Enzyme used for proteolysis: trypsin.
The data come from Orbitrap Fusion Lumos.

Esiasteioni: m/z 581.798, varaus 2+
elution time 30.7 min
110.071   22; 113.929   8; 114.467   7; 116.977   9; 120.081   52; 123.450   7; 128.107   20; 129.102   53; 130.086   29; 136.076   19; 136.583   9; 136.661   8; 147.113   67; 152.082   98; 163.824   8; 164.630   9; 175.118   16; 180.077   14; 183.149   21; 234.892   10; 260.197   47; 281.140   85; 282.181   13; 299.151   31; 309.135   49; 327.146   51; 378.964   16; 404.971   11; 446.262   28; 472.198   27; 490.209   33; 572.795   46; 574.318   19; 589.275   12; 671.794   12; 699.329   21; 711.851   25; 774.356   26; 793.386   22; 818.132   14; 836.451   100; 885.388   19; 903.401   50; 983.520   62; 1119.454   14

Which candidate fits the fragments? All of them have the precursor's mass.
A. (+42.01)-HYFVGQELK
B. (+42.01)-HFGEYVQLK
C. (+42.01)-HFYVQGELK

Candidate C.

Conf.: 85%
Fragment matches: 147.11 -> y1, 260.20 -> y2, 446.26 -> y4, 574.32 -> y5, 836.45 -> y7, 983.52 -> y8, 180.08 -> b1, 327.15 -> b2, 490.21 -> b3, 589.28 -> b4, 774.36 -> b6, 903.40 -> b7, 129.10 -> y1-H2O, 130.09 -> y1-NH3, 309.14 -> b2-H2O, 472.20 -> b3-H2O, 699.33 -> b5-H2O, 885.39 -> b7-H2O, 152.08 -> a1, 299.15 -> a2, 572.80 -> precursor-H2O^2+, 110.07 -> imm. H, 120.08 -> imm. F, 136.08 -> imm. Y